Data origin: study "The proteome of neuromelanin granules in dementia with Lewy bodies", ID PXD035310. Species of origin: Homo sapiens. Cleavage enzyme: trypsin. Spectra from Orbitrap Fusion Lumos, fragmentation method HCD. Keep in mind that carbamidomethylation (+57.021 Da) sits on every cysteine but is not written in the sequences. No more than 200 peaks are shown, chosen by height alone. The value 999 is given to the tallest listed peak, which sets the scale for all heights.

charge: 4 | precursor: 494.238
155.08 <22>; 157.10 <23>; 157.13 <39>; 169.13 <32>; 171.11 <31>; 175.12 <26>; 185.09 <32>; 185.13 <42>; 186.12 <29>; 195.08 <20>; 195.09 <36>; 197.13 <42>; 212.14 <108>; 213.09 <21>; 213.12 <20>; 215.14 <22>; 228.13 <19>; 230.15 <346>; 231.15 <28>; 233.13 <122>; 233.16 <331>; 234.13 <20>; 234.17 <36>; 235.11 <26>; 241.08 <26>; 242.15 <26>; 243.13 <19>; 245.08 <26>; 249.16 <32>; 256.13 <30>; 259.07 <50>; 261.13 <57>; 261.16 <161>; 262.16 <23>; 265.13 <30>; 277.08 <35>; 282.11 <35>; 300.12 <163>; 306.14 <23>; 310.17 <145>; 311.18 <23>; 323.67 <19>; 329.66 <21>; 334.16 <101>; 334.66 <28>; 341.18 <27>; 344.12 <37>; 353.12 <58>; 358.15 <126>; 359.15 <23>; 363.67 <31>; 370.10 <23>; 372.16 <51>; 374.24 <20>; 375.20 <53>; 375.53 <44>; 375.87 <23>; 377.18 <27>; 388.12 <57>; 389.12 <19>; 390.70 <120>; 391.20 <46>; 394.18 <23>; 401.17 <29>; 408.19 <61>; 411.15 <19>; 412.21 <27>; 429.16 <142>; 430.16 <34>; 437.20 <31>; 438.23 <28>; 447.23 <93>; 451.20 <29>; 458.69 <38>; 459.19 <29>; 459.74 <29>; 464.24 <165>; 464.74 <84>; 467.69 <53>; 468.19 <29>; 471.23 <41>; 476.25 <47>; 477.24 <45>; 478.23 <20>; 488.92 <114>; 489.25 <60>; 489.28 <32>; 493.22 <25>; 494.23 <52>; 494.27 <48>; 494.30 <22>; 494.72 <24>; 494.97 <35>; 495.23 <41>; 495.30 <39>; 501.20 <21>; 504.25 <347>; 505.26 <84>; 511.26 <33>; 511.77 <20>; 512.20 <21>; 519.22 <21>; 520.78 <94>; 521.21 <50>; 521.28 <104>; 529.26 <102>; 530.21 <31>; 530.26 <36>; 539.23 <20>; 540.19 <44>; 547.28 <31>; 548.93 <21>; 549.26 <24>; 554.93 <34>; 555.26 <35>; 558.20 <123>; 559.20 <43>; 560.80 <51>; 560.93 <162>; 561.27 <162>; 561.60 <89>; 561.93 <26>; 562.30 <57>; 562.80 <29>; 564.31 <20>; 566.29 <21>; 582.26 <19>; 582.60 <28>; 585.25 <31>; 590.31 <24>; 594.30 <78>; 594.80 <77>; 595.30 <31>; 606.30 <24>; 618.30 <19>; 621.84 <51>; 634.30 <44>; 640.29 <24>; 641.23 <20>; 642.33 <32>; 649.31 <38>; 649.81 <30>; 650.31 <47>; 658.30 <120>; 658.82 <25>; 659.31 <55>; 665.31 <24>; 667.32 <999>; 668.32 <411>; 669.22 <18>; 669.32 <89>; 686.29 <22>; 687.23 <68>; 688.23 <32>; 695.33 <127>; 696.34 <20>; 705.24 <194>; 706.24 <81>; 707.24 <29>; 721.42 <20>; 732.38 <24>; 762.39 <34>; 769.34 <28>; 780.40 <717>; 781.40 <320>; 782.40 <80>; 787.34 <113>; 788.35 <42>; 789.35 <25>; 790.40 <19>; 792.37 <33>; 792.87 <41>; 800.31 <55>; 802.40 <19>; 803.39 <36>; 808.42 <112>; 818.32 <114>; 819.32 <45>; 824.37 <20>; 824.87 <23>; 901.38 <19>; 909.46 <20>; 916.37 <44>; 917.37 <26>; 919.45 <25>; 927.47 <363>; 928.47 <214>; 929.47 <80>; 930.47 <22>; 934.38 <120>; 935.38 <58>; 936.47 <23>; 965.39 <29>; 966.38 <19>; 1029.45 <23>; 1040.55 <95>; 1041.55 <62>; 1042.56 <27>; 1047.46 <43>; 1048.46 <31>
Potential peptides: {"TKPSDEEM[Oxidation]LFIYGHYK": "very high"}
Chemical formula: C90H132N20O28S | Source protein: Acyl-CoA-binding protein (DBI, P07108) | Species: Homo sapiens | Observed mass: 1972.923 Da
Ions assigned:
- y2, 310.17
- y3, 447.23
- y4, 504.25
- y5, 667.32
- y5++, 334.16
- y6, 780.40
- y6++, 390.70
- y7, 927.47
- y7++, 464.24
- y8, 1040.55
- y8++, 520.78
- y9++, 594.30
- y10++, 658.82
- y13++, 824.37
- y14+++, 582.26
- b2, 230.15
- b5, 529.26
- b5++, 265.13
- b6, 658.30
- b6++, 329.66
- b7, 787.34
- b7++, 394.18
- b8, 934.38
- b8++, 467.69
- b9, 1047.46
- y9-CH4SO++, 562.30
- y13-CH4SO++, 792.37
- b2-H2O, 212.14
- b2-NH3, 213.12
- b5-H2O++, 256.13
- b6-H2O, 640.29
- b7-H2O, 769.34
- b8-H2O, 916.37
- b8-H2O++, 458.69
- b9-H2O, 1029.45
- p-CH4SO++++, 478.23
- int(PS-CO), 157.10
- int(PS), 185.09
- int(GH), 195.09
- int(M[Oxidation]L-CO), 233.13
- int(LF-CO), 233.16
- int(DE), 245.08
- int(EM[Oxidation]-H2O), 259.07
- int(M[Oxidation]L), 261.13
- int(LF), 261.16
- int(EM[Oxidation]), 277.08
- int(PSD-H2O), 282.11
- int(PSD), 300.12
- int(YGH), 358.15
- int(LFI), 374.24
- int(M[Oxidation]LF), 408.19
- int(PSDE), 429.16
- int(IYGH), 471.23
- int(YGHY), 521.21
- int(M[Oxidation]LFI), 521.28
- int(PSDEE), 558.20
- int(PSDEEM[Oxidation]), 705.24
- b2 iso1, 231.15
- int(M[Oxidation]L-CO) iso1, 234.13
- int(LF-CO) iso1, 234.17
- int(LF) iso1, 262.16
- y2 iso1, 311.18
- y5++ iso1, 334.66
- int(YGH) iso1, 359.15
- y6++ iso1, 391.20
- int(PSDE) iso1, 430.16
- b8-H2O++ iso1, 459.19
- y7++ iso1, 464.74
- b8++ iso1, 468.19
- y4 iso1, 505.26
- b5 iso1, 530.26
- int(PSDEE) iso1, 559.20
- y9-CH4SO++ iso1, 562.80
- y14+++ iso1, 582.60
- y9++ iso1, 594.80
- y9++ iso2, 595.30
- b6 iso1, 659.31
- y5 iso1, 668.32
- y5 iso2, 669.32
- int(PSDEEM[Oxidation]) iso1, 706.24
- int(PSDEEM[Oxidation]) iso2, 707.24
- y6 iso1, 781.40
- y6 iso2, 782.40
- b7 iso1, 788.35
- b7 iso2, 789.35
- y13-CH4SO++ iso1, 792.87
- y13++ iso1, 824.87
- b8-H2O iso1, 917.37
- y7 iso1, 928.47
- y7 iso2, 929.47
- y7 iso3, 930.47
- b8 iso1, 935.38
- y8 iso1, 1041.55
- y8 iso2, 1042.56
- b9 iso1, 1048.46